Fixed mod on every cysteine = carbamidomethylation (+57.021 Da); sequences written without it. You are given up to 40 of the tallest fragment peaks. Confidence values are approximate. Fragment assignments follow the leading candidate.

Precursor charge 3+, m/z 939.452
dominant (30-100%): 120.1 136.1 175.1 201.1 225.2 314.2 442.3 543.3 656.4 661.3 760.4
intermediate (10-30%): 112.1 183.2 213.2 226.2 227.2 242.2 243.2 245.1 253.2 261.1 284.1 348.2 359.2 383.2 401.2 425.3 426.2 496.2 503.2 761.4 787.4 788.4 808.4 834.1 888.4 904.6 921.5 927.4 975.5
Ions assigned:
m/z 175.1: y1+
m/z 442.3: y4+
m/z 543.3: y5+
m/z 656.4: y6+
m/z 787.4: y7+
m/z 888.4: y8+
m/z 975.5: y9+
m/z 201.1: b2+
m/z 314.2: b3+
m/z 661.3: b6+
m/z 808.4: b7+
m/z 921.5: b16++
m/z 425.3: y4-NH3+
m/z 120.1: immonium F
Proposed sequence: AEIFSLFAENNM[Oxidation]ELTDSTMLTPGIR
ID confidence: toss-up
Also possible: AEIFSLFAENNM[Oxidation]ELTDSTMLTPGLR - toss-up
The sequence fits with Ile and with Leu.

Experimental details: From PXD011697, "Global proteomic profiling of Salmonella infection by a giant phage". Biological source: Salmonella phage SPN3US. Sample conditions: material: cells; medium: M9CA medium with glucose. Protein cleavage by trypsin. Tandem mass spectra were obtained on Orbitrap Fusion Lumos. MS2 resolution: low (0.5 m/z tolerance).